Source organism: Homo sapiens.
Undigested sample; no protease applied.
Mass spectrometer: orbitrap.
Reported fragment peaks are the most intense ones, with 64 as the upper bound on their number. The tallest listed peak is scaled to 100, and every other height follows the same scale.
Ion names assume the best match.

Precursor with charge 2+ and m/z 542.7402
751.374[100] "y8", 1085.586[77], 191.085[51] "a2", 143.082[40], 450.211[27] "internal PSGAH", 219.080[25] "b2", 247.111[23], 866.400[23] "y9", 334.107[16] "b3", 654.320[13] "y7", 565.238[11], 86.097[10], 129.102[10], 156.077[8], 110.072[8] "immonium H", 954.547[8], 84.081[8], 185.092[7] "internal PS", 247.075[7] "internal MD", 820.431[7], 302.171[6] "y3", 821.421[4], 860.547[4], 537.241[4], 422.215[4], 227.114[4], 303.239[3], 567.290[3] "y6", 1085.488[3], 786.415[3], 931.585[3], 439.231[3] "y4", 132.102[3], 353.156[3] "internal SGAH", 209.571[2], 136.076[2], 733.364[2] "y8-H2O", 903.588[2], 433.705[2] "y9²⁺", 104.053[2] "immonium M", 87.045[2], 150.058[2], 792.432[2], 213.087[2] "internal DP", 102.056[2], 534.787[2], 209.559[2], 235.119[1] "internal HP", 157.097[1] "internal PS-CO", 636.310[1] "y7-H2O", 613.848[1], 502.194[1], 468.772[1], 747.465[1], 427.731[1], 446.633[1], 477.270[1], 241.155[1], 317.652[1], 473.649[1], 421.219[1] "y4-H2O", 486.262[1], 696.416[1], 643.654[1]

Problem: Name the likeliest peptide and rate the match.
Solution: SMDPSGAHPSV
Certainty: 0.99

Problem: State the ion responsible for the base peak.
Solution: It is y8 at m/z 751.374: the last 8 residues (PSGAHPSV), charge 1+.